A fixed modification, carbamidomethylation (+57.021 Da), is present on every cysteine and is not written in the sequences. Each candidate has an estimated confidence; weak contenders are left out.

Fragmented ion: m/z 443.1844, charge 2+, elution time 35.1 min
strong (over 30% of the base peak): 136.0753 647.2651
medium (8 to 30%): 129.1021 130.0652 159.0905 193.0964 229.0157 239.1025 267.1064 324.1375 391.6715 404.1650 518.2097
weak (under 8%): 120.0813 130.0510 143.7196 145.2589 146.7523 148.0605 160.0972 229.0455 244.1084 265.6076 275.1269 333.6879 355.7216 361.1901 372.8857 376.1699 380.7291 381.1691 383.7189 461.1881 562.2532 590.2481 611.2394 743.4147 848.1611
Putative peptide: (+42.01)-SHHWGYG
ID confidence: very strong
Error: -2.6 ppm
Matched intensity: 61%
Bond coverage: 5 of 6
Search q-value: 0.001
Measured neutral mass: 884.354 Da
Fragment ions: 136.0753 = immonium Y, 647.2651 = b5, 404.1650 = b3, 267.1064 = b2, 159.0905 = immonium W, 324.1375 = b5^2+, 239.1025 = y2, 376.1699 = a3, 590.2481 = b4, 130.0510 = b1, 275.1269 = int. HH, 381.1691 = int. HWG, 562.2532 = a4, 244.1084 = int. WG

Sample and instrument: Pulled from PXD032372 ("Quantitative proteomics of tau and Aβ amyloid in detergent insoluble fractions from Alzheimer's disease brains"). The sample was obtained from Homo sapiens. Conditions of this sample: material: frontal cortex; clinical group: Alzheimer's disease. Digestion of the proteins employed Lys-N. Instrument: Orbitrap Eclipse (fragmentation by HCD).